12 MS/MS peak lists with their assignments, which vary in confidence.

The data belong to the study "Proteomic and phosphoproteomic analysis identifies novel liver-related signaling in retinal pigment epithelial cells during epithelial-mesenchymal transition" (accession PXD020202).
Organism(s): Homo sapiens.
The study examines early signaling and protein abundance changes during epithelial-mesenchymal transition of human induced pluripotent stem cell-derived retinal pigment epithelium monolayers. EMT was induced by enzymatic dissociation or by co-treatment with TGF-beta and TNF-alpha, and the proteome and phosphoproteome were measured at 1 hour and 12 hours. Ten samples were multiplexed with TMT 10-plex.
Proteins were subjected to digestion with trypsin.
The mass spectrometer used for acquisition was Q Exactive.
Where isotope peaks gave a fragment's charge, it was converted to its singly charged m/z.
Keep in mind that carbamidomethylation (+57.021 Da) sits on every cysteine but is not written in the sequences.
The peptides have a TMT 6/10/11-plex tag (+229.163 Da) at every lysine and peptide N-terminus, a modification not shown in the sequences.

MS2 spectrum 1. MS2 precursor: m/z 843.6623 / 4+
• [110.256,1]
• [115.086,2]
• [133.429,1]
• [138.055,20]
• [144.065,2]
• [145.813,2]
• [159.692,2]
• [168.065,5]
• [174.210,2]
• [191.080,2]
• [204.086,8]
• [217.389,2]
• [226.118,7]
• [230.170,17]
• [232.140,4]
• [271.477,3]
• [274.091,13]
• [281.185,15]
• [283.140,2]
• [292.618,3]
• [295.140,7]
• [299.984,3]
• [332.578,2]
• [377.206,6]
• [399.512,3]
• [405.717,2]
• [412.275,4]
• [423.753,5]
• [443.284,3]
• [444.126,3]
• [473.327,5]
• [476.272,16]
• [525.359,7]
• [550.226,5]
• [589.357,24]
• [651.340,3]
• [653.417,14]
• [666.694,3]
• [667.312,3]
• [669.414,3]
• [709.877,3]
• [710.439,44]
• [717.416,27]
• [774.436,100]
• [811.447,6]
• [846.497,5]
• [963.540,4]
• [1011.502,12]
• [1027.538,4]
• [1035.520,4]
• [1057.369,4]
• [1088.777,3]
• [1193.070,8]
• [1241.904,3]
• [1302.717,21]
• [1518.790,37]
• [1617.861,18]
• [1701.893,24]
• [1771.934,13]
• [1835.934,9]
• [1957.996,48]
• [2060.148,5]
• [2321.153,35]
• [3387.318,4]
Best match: M[Oxidation]VIQGPSS[Phospho]PQGEAM[Oxidation]VTDVLEDQKEGR
Assignment confidence: 0.80
Next best: M[Oxidation]VIQGPS[Phospho]SPQGEAM[Oxidation]VTDVLEDQKEGR [0.20]
Peak labels for the first candidate: 774.44 b5 | 1958.00 y16-CH4SO | 710.44 b5-CH4SO | 1518.79 y11 | 717.42 b4 | 589.36 b3 | 1302.72 y9 | 1617.86 y12 | 230.17 whole tag | 476.27 b2 | 653.42 b4-CH4SO | 1771.93 y14-CH4SO | 1011.50 y16^2+ | 1835.93 y14 | 525.36 b3-CH4SO | 226.12 int PQ | 377.21 b1 | 423.75 y5^2+ | 846.50 y5 | 232.14 y2 | 1027.54 b8-H3PO4 | 412.28 b2-CH4SO | 283.14 int QGP

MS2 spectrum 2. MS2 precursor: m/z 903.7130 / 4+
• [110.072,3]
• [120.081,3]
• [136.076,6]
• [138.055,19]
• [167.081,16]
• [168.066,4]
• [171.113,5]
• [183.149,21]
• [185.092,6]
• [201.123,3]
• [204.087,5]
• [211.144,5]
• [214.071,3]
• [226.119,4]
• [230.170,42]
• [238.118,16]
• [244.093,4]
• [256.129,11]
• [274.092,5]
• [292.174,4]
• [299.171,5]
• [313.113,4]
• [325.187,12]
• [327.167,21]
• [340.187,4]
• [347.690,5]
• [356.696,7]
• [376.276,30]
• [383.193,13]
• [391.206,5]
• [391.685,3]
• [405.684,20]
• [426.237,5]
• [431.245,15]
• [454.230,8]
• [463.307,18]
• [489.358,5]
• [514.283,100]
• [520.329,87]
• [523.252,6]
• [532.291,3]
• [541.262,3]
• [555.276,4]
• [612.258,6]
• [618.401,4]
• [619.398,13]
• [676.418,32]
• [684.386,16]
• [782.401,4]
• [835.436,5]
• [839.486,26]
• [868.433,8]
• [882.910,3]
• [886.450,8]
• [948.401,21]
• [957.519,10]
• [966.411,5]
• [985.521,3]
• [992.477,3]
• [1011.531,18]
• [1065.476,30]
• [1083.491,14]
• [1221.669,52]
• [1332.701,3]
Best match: SNT[Phospho]PTSSVPSAAVTPLNESLQPLGDYGVGSK
Assignment confidence: 0.85
Error: +1.5 ppm
Peak labels: 514.28 b3-H3PO4 | 520.33 y3 | 1221.67 y10 | 230.17 whole tag | 676.42 y5 | 1065.48 b8-H2O | 376.28 y1 | 839.49 y6 | 327.17 int PSAA | 183.15 int PL-CO | 463.31 y2 | 1011.53 y8 | 167.08 int PS-H2O | 238.12 int PSA-H2O | 431.25 b2 | 1083.49 b8 | 619.40 y4 | 383.19 int PLGD | 325.19 int PLN | 256.13 int PSA | 454.23 int PLNE | 886.45 b7-H3PO4 | 612.26 b3 | 136.08 Imm-Y | 185.09 int PS | 171.11 int AV | 426.24 int TPLN | 211.14 int PL | 966.41 b7-H2O | 226.12 int QP | 244.09 int NE | 541.26 int PLNES | 985.52 b8-H3PO4 | 1332.70 y11-NH3 | 201.12 int VT

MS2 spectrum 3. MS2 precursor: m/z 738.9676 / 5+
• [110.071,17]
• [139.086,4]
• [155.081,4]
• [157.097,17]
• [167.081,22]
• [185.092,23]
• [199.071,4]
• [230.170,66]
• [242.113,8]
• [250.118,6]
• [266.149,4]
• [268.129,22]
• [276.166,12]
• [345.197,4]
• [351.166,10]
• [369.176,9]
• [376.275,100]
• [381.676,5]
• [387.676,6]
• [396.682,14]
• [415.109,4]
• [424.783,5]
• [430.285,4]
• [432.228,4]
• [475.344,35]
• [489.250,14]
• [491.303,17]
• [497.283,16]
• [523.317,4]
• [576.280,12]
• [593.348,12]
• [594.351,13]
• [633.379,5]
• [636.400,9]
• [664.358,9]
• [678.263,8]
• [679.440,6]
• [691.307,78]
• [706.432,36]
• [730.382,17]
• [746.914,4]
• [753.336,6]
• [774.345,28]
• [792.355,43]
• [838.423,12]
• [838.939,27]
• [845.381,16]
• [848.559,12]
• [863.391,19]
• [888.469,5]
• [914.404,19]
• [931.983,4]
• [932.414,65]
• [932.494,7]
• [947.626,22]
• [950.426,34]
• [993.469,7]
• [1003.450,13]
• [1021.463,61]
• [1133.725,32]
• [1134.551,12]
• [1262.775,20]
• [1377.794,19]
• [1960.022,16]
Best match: DSGSDTASAIIPSTTPSVDS[Phospho]DDESVVKDK
Assignment confidence: 0.95
Error: -0.0 ppm
Peak labels: 376.28 y1 | 691.31 b5 | 230.17 whole tag | 932.41 b8-H2O | 1021.46 b9 | 792.36 b6 | 950.43 b8 | 1133.73 y6 | 774.35 b6-H2O | 838.94 y11-H3PO4^2+ | 185.09 int PS | 167.08 int PS-H2O | 947.63 y4 | 1262.78 y7 | 863.39 b7 | 1377.79 y8 | 491.30 y2 | 157.10 int PS-CO | 1960.02 y14-H3PO4 | 845.38 b7-H2O | 489.25 b3 | 1003.45 b9-H2O | 576.28 b4 | 848.56 y3 | 1134.55 b10 | 993.47 a9 | 888.47 y12-H3PO4^2+ | 424.78 y3^2+ | 345.20 b1 | 931.98 y13-H3PO4^2+ | 432.23 b2 | 746.91 y9^2+

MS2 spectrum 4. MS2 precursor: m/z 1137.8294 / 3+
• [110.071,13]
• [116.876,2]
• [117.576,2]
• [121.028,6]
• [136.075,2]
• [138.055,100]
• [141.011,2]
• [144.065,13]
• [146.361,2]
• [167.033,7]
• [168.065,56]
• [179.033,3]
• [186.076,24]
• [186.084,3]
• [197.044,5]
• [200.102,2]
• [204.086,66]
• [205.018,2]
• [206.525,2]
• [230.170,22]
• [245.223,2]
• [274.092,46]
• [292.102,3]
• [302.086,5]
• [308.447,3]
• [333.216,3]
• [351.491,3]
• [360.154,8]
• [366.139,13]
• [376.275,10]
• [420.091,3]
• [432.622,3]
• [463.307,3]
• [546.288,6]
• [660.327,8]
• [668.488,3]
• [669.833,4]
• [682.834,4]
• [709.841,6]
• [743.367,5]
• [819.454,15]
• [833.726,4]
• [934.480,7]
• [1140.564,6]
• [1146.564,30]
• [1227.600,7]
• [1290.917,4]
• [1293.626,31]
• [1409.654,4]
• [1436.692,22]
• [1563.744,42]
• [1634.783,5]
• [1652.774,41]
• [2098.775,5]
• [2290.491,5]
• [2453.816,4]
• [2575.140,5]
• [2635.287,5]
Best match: MGQAGS[Phospho]TISNS[Phospho]HAQPFDFPDDNQNSK
Assignment confidence: 0.35
Next best: MGQAGS[Phospho]TIS[Phospho]NSHAQPFDFPDDNQNSK [0.25]; MGQAGS[Phospho]T[Phospho]ISNSHAQPFDFPDDNQNSK [0.15]; MGQAGST[Phospho]ISNS[Phospho]HAQPFDFPDDNQNSK [0.10]
Peak labels for the first candidate: 1652.77 y12 | 1293.63 y9 | 1146.56 y8 | 230.17 whole tag | 819.45 y5 | 110.07 Imm-H | 376.28 y1 | 360.15 int PFD | 934.48 y6 | 546.29 b3 | 743.37 b6-H3PO4 | 463.31 y2 | 333.22 a1

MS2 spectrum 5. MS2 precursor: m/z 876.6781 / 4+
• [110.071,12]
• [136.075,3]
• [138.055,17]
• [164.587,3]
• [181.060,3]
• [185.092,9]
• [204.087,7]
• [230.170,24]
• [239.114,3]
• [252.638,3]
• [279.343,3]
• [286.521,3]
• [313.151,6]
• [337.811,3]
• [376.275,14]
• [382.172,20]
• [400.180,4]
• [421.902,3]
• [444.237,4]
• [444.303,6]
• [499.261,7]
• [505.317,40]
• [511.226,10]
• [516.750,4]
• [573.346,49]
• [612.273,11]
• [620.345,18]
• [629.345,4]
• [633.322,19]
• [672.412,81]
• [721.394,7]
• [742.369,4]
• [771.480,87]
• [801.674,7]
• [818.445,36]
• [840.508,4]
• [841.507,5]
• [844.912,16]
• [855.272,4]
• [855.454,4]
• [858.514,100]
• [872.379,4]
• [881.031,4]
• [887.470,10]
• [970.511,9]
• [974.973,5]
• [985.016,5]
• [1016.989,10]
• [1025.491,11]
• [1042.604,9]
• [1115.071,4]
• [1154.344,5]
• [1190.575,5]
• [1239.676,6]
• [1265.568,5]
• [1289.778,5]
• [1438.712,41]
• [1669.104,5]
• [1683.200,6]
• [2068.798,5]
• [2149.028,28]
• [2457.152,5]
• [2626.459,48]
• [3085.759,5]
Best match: TLEVVSPSQSVTGSAGHTPYYQS[Phospho]PTDEK
Assignment confidence: 0.99
Error: -2.2 ppm
Peak labels: 858.51 b6 | 771.48 b5 | 672.41 b4 | 573.35 b3 | 1438.71 y10-H3PO4 | 505.32 y2 | 818.45 y5 | 2149.03 y18-H3PO4 | 230.17 whole tag | 620.35 y3 | 376.28 y1 | 110.07 Imm-H | 1025.49 y17-H3PO4^2+ | 887.47 y6-H3PO4 | 185.09 int SP | 1042.60 b8 | 721.39 y4 | 444.30 b2 | 313.15 int PSQ | 1239.68 b10-H2O | 974.97 y16-H3PO4^2+ | 840.51 b6-H2O | 400.18 int SPSQ | 444.24 y6-H3PO4^2+ | 239.11 int HT | 136.08 Imm-Y

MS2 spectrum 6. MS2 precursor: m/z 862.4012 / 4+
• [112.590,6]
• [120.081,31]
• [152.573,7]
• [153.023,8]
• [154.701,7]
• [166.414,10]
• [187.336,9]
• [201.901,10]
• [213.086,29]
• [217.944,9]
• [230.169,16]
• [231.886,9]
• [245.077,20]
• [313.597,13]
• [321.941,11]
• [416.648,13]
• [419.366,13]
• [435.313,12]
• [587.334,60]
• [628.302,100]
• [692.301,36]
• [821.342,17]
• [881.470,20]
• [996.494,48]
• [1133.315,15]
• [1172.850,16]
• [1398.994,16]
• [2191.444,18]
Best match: TQQFFDEMADPDLLEESSSLLEPSEM[Oxidation]GR
Assignment confidence: 0.60
Peak labels: 628.30 y6-CH4SO | 587.33 b3 | 996.49 b6 | 692.30 y6 | 120.08 Imm-F | 881.47 b5 | 821.34 y7 | 230.17 whole tag

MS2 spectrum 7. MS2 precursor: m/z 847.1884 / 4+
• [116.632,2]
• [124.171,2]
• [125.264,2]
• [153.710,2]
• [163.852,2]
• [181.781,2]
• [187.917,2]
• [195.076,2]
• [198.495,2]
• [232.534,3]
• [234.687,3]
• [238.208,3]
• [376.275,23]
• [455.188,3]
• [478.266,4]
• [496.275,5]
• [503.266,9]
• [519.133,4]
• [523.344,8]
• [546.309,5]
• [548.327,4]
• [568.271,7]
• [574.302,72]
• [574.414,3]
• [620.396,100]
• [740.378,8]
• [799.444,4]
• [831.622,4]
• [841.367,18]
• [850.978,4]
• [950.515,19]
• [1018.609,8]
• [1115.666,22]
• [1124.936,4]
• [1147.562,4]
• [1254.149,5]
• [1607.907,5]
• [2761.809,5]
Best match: DSAAPS[Phospho]PIPGADNLSADPVVSPPTSIPFK
Assignment confidence: 0.90
Error: -0.4 ppm
Peak labels: 620.40 y3 | 574.30 b4 | 376.28 y1 | 1115.67 y8 | 950.52 b8-H3PO4 | 503.27 b3 | 1018.61 y7 | 740.38 b6-H3PO4 | 523.34 y2 | 568.27 int PGADNL | 546.31 a4 | 496.28 int PPTSI | 455.19 int PGADN

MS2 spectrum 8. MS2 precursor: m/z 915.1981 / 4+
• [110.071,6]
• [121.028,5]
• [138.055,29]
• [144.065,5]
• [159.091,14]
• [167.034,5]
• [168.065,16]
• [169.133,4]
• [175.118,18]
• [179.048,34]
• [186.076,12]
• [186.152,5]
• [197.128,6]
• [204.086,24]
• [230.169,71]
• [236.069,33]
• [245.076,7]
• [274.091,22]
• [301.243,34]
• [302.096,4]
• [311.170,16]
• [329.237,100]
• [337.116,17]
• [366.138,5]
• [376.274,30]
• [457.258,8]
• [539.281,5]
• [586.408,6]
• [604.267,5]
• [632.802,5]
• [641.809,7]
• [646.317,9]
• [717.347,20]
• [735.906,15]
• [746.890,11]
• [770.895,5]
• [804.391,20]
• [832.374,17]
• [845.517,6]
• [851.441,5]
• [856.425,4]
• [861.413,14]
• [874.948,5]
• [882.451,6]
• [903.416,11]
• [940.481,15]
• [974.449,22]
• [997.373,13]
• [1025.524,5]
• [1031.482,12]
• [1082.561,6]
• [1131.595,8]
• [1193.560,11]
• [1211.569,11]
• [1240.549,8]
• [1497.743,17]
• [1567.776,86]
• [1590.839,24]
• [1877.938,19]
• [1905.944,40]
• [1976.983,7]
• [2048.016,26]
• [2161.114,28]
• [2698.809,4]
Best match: DSVDSAGTS[Phospho]PTAVLAAGEEVGAGGGPGGGRPGAGTPLR
Assignment confidence: 0.70
Next best: DSVDSAGT[Phospho]SPTAVLAAGEEVGAGGGPGGGRPGAGTPLR [0.10]
Peak labels for the first candidate: 230.17 whole tag | 1905.94 y22 | 2161.11 y25 | 2048.02 y24 | 1590.84 y19 | 804.39 b6 | 175.12 y1 | 861.41 b7 | 1031.48 b9-H3PO4 | 646.32 b4 | 1976.98 y23 | 851.44 y20-H2O^2+

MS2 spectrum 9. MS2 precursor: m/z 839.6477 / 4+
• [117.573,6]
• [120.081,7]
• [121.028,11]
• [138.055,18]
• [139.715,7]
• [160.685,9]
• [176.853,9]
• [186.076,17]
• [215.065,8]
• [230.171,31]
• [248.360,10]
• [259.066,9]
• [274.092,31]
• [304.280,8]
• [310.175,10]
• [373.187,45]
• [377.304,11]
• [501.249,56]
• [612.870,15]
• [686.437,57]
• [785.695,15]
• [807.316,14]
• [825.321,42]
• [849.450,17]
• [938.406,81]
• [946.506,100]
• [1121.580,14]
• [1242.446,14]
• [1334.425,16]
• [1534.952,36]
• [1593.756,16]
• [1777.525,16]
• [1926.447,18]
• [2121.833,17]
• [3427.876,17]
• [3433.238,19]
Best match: SDS[Phospho]PEIPFQAAAGPSDGLDASSPGNSFVGLR
Assignment confidence: 0.55
Peak labels: 946.51 y9 | 938.41 b6 | 501.25 b3-H3PO4 | 373.19 int PFQ | 825.32 b5 | 230.17 whole tag | 849.45 y8 | 807.32 b5-H2O | 120.08 Imm-F

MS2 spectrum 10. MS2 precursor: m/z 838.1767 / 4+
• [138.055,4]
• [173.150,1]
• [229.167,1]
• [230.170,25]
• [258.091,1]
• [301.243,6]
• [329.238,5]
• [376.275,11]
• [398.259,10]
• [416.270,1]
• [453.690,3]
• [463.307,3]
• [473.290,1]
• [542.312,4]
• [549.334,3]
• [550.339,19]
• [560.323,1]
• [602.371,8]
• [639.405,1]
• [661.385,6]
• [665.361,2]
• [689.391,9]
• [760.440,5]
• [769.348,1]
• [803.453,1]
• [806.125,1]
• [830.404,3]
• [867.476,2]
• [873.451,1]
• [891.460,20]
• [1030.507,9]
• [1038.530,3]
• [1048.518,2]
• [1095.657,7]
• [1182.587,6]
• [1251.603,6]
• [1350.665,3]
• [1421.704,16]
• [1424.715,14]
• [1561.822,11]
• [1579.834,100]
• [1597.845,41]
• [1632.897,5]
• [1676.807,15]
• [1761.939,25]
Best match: HIKEEPLS[Phospho]EEEPCTSTAIASPEK
Assignment confidence: 0.70
Next best: HIKEEPLSEEEPCTS[Phospho]TAIASPEK [0.05]; HIKEEPLSEEEPCTST[Phospho]AIASPEK [0.05]; HIKEEPLSEEEPCT[Phospho]STAIASPEK [0.05]
Peak labels for the first candidate: 1761.94 b11-H3PO4 | 230.17 whole tag | 376.28 y1 | 1030.51 y17-H3PO4^2+ | 602.37 y3 | 1095.66 b5 | 1632.90 b10-H3PO4 | 760.44 y5

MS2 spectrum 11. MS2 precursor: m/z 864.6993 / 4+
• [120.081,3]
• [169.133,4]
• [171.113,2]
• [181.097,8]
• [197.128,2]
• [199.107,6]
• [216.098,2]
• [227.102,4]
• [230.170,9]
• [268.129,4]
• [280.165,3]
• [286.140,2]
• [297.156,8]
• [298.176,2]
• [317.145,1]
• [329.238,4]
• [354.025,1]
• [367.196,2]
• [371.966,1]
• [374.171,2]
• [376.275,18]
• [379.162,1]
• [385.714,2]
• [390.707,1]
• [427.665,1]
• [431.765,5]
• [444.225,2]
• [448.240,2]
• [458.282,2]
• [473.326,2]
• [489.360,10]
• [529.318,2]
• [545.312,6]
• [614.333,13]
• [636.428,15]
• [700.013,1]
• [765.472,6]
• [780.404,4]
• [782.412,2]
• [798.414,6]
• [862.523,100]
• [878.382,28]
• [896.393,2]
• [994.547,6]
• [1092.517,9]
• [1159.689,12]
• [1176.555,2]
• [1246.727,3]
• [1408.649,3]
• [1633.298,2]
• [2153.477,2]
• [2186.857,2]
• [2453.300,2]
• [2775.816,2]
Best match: VSES[Phospho]PSPVTTNTPAQFASVSPTVPEFLK
Assignment confidence: 0.90
Error: +0.1 ppm
Peak labels: 862.52 y5 | 878.38 b6-H2O | 376.28 y1 | 636.43 y3 | 614.33 b4-H3PO4 | 1159.69 y8 | 489.36 y2 | 230.17 whole tag | 1092.52 b8 | 297.16 int PAQ | 181.10 int TP-H2O | 765.47 y4 | 798.41 b6-H3PO4 | 994.55 b8-H3PO4 | 199.11 int TP | 545.31 b3 | 431.77 y5^2+ | 227.10 int PE | 169.13 int PV-CO | 268.13 int SPT-H2O | 329.24 b1 | 1246.73 y9 | 280.17 int PVT-H2O | 1408.65 b11 | 120.08 Imm-F | 374.17 int PEF | 216.10 int TN | 197.13 int PV | 171.11 int TP-CO | 298.18 int PVT | 444.23 int PAQF | 286.14 int SPT | 896.39 b6 | 317.15 int TTN

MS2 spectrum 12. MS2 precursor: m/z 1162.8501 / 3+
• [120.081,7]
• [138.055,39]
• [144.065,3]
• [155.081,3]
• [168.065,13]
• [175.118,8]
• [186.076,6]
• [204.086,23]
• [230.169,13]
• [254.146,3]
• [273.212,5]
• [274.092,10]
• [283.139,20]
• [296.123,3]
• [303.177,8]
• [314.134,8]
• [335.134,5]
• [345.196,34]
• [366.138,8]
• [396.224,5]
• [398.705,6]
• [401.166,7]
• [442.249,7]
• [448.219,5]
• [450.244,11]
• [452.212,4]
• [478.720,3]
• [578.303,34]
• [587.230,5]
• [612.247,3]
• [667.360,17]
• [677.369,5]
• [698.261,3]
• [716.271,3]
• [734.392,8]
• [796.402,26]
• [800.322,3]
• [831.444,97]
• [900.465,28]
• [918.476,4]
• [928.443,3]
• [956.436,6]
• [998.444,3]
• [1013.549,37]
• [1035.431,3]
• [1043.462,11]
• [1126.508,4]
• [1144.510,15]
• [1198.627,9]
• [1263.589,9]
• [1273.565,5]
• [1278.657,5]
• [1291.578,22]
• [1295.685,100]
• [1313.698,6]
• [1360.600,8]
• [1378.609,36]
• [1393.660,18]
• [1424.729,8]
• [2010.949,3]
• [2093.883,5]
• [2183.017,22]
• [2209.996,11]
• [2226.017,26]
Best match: DPPQECSTFSPTDSGEEPGQLS[Phospho]PGVQFQR
Assignment confidence: 0.99
Error: -0.0 ppm
Peak labels: 1295.69 y12-H3PO4 | 831.44 y7 | 1013.55 y9-H3PO4 | 1378.61 b10 | 345.20 b1 | 578.30 y4 | 900.47 y8-H3PO4 | 796.40 b5 | 1291.58 b9 | 283.14 int PGQ | 1393.66 y12 | 667.36 b4 | 1144.51 b8 | 230.17 whole tag | 450.24 y3 | 1043.46 b7 | 1198.63 y11-H3PO4 | 1263.59 a9 | 175.12 y1 | 1424.73 y13-H3PO4 | 303.18 y2 | 314.13 int PTD | 1360.60 b10-H2O | 734.39 y6 | 442.25 b2 | 120.08 Imm-F | 401.17 int SPTD | 956.44 b6 | 1273.57 b9-H2O | 587.23 int PTDSGE | 396.22 int PGQL | 2093.88 b17 | 677.37 y5 | 1126.51 b8-H2O | 452.21 int PPQE | 2010.95 y19-H3PO4 | 998.44 y8 | 155.08 int PG | 928.44 a6 | 296.12 int PTD-H2O | 612.25 int PPQEC